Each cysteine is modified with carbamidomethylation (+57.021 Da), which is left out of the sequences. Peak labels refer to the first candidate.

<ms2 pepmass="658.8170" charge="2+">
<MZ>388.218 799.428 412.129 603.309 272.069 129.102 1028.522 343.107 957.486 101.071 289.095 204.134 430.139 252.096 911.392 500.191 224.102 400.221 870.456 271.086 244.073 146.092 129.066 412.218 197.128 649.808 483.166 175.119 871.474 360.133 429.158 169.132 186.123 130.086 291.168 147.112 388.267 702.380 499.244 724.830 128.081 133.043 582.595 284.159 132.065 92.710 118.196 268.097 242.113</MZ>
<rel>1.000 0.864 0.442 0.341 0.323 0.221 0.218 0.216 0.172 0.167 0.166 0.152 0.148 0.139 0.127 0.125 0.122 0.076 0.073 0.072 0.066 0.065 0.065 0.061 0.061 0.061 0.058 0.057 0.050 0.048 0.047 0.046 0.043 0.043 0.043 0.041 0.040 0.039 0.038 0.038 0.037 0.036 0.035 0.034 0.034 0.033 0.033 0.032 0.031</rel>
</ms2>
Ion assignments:
m/z 388.218: y4
m/z 799.428: y8
m/z 603.309: y6
m/z 272.069: b2-NH3
m/z 129.102: y1-H2O
m/z 1028.522: y11
m/z 343.107: b3-NH3
m/z 957.486: y10
m/z 101.071: a1
m/z 289.095: b2
m/z 204.134: y2
m/z 430.139: b4-NH3
m/z 911.392: b9-H2O
m/z 500.191: b5-H2O
m/z 224.102: PSG-H2O internal
m/z 400.221: y8²⁺
m/z 870.456: y9
m/z 271.086: b2-H2O
m/z 412.218: PVSQ internal
m/z 197.128: PV internal
m/z 649.808: p-H2O²⁺
m/z 871.474: y9+i
m/z 360.133: b3
m/z 429.158: b4-H2O
m/z 169.132: PV-CO internal
m/z 186.123: y2-H2O
m/z 130.086: y1-NH3
m/z 291.168: y3
m/z 147.112: y1
m/z 702.380: y7
m/z 499.244: y5-NH3
m/z 133.043: imm. C(cam)
m/z 284.159: PVS internal
m/z 242.113: PSG internal
Call: QCASAPVSQPSGK (secure)
PTMs: only the fixed ones; Formula: C53H89N17O20S; Calculated mass: 1315.6190 Da; Mass error: +0.3 ppm; Bond coverage: 10 of 12; Observed mass: 1315.619 Da

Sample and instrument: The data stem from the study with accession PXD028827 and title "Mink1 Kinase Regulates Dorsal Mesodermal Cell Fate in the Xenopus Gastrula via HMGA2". The sample was taken from Xenopus tropicalis. Uninjected control and mink1 CRISPR (crispant) embryos were collected at gastrula stages 10, 11.5 and 12 (stage 12 crispants split into phenotypic and normal-looking embryos) for proteomics to find mink1 targets, each sample analysed as an enriched fraction and its flow-through. The sample: material: whole embryo lysate, soluble fraction; genotype: wild type; treatment: uninjected control; time: stage 10. Recorded on LTQ Orbitrap Elite.